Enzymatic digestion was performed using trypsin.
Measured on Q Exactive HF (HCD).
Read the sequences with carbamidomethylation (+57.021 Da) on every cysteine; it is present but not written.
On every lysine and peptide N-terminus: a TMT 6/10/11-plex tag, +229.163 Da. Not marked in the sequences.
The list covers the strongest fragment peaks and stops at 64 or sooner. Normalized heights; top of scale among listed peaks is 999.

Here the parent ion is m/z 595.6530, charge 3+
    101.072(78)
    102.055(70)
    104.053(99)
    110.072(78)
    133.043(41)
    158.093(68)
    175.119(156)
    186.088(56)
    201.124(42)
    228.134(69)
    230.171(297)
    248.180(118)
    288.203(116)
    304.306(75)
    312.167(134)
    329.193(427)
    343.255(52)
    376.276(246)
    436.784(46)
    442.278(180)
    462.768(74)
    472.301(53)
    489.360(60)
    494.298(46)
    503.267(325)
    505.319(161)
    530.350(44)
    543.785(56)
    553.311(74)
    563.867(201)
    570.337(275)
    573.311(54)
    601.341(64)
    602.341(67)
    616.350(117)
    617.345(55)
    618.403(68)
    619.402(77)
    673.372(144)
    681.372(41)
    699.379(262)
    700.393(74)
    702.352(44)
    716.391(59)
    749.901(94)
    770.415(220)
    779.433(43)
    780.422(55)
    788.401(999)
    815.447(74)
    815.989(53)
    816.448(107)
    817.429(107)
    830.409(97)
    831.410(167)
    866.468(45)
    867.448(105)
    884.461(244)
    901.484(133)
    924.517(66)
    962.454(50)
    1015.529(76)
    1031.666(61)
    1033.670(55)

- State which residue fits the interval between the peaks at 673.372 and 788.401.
  Taking the difference yields 115.029, in agreement with aspartate (D), residue mass 115.027.

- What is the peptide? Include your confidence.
  TGDLGDINAEQLPGR, 99%

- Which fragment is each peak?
  imm(Q) 101.072, imm(E) 102.055, y(1)-NH3 158.093, y(1) 175.119, NA internal 186.088, IN internal 228.134, intact tag 230.171, y(3)-NH3 312.167, y(3) 329.193, y(4) 442.278, b(3) 503.267, y(5)-NH3 553.311, y(5) 570.337, b(4) 616.350, b(5) 673.372, y(6)-H2O 681.372, y(6) 699.379, y(7) 770.415, b(6) 788.401, y(8) 884.461, b(7) 901.484, b(8) 1015.529

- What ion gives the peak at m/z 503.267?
  m/z 503.267 is assigned as b(3), that is, the first 3 residues (TGD), charge 1+.

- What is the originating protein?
  Phospholipase A-2-activating protein (Plaa, P54319), residues 326 to 340.

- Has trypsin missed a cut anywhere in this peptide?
  Missed cleavages: none.